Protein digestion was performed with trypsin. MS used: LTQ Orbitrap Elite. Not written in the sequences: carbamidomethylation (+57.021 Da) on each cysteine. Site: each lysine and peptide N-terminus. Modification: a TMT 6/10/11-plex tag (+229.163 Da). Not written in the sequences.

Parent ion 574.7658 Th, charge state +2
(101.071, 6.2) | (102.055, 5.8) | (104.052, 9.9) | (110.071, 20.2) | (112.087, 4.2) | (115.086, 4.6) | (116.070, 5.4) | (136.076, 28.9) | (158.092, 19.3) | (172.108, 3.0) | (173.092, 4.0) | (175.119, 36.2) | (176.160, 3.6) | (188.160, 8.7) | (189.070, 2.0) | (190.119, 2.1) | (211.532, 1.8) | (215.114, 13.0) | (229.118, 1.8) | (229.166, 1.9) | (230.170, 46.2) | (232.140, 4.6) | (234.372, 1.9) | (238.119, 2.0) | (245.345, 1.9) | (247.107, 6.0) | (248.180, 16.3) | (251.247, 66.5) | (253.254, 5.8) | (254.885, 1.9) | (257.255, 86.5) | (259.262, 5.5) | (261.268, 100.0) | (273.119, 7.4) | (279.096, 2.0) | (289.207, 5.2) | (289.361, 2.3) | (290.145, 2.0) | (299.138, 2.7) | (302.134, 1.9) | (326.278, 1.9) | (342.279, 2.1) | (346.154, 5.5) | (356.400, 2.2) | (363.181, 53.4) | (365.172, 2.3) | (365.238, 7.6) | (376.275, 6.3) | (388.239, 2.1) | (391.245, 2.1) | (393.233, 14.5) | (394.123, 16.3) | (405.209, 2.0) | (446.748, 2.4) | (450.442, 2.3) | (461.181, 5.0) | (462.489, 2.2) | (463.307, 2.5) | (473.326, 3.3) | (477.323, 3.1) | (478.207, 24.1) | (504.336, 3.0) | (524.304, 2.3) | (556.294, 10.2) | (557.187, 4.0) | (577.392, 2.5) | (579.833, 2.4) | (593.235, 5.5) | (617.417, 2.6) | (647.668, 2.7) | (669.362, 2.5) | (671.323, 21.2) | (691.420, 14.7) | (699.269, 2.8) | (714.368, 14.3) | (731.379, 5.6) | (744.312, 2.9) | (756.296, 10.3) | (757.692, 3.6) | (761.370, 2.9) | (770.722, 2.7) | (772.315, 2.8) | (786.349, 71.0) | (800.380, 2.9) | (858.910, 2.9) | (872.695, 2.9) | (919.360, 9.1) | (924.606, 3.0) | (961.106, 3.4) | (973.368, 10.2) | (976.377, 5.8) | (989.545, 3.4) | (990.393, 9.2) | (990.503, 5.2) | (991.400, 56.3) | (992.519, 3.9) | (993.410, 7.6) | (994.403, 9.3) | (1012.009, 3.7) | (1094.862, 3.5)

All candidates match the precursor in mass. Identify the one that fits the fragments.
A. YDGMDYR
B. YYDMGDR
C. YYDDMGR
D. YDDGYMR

C fits best. Totals of matched b and y ions: 3 for A, 8 for B, 10 for C and 3 for D.

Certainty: 0.99
Matched peaks:
- 175.119: y1
- 232.140: y2
- 363.181: y3
- 478.207: y4
- 593.235: y5
- 756.296: y6
- 393.233: b1
- 556.294: b2
- 671.323: b3
- 786.349: b4
- 158.092: y1-NH3
- 215.114: y2-NH3
- 346.154: y3-NH3
- 461.181: y4-NH3
- 365.238: a1
- 394.123: int. YDD
- 104.052: immonium M
- 112.087: immonium R-NH3
- 136.076: immonium Y
- 230.170: whole tag